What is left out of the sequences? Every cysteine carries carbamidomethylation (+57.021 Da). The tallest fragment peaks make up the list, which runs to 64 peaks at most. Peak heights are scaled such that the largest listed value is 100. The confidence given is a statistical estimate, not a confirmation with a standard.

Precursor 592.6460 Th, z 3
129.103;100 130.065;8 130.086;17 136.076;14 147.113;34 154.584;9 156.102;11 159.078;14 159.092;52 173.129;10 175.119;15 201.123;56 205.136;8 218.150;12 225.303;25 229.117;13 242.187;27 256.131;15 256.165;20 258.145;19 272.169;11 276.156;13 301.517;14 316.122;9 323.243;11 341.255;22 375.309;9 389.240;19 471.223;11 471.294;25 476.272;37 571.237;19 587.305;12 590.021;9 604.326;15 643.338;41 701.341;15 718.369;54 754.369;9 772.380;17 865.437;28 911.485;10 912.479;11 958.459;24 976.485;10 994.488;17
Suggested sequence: IKVPGTGEEFNQSLEK
ID confidence: 99%
Monoisotopic mass: 1774.9101 Da
Error: +3.4 ppm
Backbone bonds with an ion: 10 of 15
Observed mass: 1774.916 Da
Order not fixed by the main ion series: I1-K2, P4-E8
Interpreted peaks:
129.103;100[y1-H2O] 130.065;8[?] 130.086;17[y1-NH3] 136.076;14[?] 147.113;34[y1] 154.584;9[?] 156.102;11[?] 159.078;14[?] 159.092;52[?] 173.129;10[?] 175.119;15[?] 201.123;56[?] 205.136;8[?] 218.150;12[?] 225.303;25[?] 229.117;13[?] 242.187;27[b2] 256.131;15[internal-PGT] 256.165;20[?] 258.145;19[y2-H2O] 272.169;11[?] 276.156;13[y2] 301.517;14[?] 316.122;9[?] 323.243;11[b3-H2O] 341.255;22[b3] 375.309;9[?] 389.240;19[y3] 471.223;11[?] 471.294;25[?] 476.272;37[y4] 571.237;19[internal-PGTGEE] 587.305;12[y5-NH3] 590.021;9[?] 604.326;15[y5] 643.338;41[?] 701.341;15[y6-NH3] 718.369;54[y6] 754.369;9[?] 772.380;17[?] 865.437;28[y7] 911.485;10[b9] 912.479;11[?] 958.459;24[?] 976.485;10[?] 994.488;17[y8]

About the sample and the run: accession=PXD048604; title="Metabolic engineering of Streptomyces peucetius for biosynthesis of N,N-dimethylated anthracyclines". Origin (species): Streptomyces peucetius subsp. caesius. Proteolysis: trypsin. Data were collected with HCD fragmentation on Q Exactive HF.